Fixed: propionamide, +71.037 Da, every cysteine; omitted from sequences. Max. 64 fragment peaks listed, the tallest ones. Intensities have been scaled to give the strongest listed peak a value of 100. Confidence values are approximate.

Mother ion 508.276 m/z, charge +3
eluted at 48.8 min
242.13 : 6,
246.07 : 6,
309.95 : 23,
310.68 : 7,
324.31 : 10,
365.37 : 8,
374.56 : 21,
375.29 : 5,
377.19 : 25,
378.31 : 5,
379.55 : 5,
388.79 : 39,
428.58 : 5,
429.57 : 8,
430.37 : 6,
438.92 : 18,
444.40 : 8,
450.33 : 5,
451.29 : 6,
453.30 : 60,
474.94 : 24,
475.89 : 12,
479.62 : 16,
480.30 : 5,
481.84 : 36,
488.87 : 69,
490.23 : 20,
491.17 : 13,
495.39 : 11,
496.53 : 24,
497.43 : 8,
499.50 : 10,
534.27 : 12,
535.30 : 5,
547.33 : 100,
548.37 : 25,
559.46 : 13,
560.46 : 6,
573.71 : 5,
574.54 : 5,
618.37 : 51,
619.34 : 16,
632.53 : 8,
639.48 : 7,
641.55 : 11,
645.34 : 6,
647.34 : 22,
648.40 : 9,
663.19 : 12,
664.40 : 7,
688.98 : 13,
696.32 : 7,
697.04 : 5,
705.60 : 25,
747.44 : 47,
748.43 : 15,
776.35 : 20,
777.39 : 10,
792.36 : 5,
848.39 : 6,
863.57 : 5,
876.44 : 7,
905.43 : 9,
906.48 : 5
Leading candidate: IKEYLEEAGLMVK (near certain)
Mods: none
Elemental formula: C69H115N15O21S
Monoisotopic mass: 1521.8113 Da
Bond coverage: 11 of 12
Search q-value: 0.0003
Observed mass: 1521.806 Da
Stretches of unproven order: E3-Y4
Matched peaks:
y2: 246.07
y3: 377.19
y4: 490.23
y5: 547.33
y6: 618.37
y6(2+): 309.95
y7: 747.44
y7(2+): 374.56
y8: 876.44
y8(2+): 438.92
y9(2+): 495.39
y11(2+): 641.55
y12(2+): 705.60
b2: 242.13
b4: 534.27
b5: 647.34
b5(2+): 324.31
b6: 776.35
b6(2+): 388.79
b7: 905.43
b7(2+): 453.30
b8(2+): 488.87
b10(2+): 573.71
b11(2+): 639.48
b12(2+): 688.98
y7-18(2+): 365.37
y3 iso1: 378.31
b4 iso1: 535.30
y5 iso1: 548.37
y6 iso1: 619.34
b5 iso1: 648.40
y7 iso1: 748.43
b6 iso1: 777.39
b7 iso1: 906.48

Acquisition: The proteins underwent trypsin digestion. Setup: LTQ Orbitrap Velos, CID. Expect fragment mass errors of up to 0.5 m/z.